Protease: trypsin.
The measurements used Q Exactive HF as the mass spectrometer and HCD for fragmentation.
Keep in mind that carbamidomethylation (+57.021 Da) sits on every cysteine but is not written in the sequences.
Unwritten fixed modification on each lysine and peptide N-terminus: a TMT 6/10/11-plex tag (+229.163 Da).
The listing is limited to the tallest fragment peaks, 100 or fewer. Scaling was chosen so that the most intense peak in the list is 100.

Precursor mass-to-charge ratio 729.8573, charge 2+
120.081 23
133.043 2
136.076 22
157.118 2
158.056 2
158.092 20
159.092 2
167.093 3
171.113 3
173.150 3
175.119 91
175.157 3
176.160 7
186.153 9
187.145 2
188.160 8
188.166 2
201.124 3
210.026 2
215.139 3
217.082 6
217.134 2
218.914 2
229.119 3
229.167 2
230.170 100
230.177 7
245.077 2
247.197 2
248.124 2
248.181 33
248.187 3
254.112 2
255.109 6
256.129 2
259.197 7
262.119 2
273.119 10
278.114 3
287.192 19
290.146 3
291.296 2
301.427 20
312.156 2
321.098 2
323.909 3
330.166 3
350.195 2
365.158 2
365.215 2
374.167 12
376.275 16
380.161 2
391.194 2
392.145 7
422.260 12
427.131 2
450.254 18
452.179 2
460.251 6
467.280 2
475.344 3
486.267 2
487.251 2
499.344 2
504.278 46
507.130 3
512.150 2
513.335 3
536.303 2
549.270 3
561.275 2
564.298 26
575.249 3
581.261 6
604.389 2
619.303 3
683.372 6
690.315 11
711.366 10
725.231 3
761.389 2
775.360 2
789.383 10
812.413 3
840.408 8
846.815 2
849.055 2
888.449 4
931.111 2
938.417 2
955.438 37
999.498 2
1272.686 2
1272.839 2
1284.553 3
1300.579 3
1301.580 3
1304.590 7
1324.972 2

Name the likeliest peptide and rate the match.
GYNFEDLTDR - confident

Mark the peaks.
175.119 [y1], 290.146 [y2], 391.194 [y3], 504.278 [y4], 619.303 [y5], 287.192 [b1], 450.254 [b2], 564.298 [b3], 711.366 [b4], 840.408 [b5], 955.438 [b6], 158.092 [y1-NH3], 273.119 [y2-NH3], 374.167 [y3-NH3], 486.267 [y4-H2O], 487.251 [y4-NH3], 938.417 [b6-NH3], 259.197 [a1], 422.260 [a2], 536.303 [a3], 683.372 [a4], 812.413 [a5], 187.145 [int LT-CO], 201.124 [int DL-CO], 215.139 [int LT], 217.082 [int TD], 229.119 [int DL], 245.077 [int ED], 262.119 [int NF], 278.114 [int YN], 312.156 [int DLT-H2O], 330.166 [int DLT], 392.145 [int FED], 120.081 [immonium F], 136.076 [immonium Y], 230.170 [cleaved tag]

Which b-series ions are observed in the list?
b1, b2, b3, b4, b5 and b6.

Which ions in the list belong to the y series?
y1, y2, y3, y4 and y5.

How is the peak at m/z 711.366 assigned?
m/z 711.366, ion b4, the first 4 residues (GYNF), charge 1+.

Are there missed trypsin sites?
Zero.